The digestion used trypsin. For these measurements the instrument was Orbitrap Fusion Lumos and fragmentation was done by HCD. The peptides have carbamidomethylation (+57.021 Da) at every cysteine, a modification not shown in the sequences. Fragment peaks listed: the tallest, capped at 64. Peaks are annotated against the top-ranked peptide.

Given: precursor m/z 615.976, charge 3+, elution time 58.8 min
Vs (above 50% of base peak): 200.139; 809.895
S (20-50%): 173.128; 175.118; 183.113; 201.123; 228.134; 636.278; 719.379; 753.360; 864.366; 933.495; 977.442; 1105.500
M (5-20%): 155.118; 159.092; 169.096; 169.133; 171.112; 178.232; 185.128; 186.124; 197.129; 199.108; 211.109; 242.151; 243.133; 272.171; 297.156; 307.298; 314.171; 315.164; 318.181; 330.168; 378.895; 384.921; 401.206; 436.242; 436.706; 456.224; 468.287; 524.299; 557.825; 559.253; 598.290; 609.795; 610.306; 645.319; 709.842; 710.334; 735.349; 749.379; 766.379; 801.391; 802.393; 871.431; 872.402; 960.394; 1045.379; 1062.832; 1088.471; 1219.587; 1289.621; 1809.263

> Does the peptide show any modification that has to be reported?
No, none to report.

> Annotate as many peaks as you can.
173.128 int LS-CO | 183.113 int LS-H2O | 185.128 int AI | 200.139 a2 | 201.123 int LS | 211.109 b2-NH3 | 228.134 b2 | 242.151 int IQ | 243.133 int LE | 297.156 b3-H2O | 314.171 int LEA | 315.164 b3 | 318.181 y3 | 330.168 int SLE | 609.795 y10^2+ | 610.306 parent-NH3^3+ | 645.319 y11^2+ | 709.842 y12^2+ | 766.379 y13^2+ | 801.391 y14-NH3^2+ | 809.895 y14^2+ | 864.366 y7 | 977.442 y8 | 1088.471 y9-NH3 | 1105.500 y9 | 1289.621 y11

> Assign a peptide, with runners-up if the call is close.
NLSLEAIQLCDRDGNK (confidence 99%)

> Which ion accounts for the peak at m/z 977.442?
The ion at m/z 977.442 is y8, corresponding to the last 8 residues (LCDRDGNK), charge 1+.

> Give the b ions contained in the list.
b2 and b3.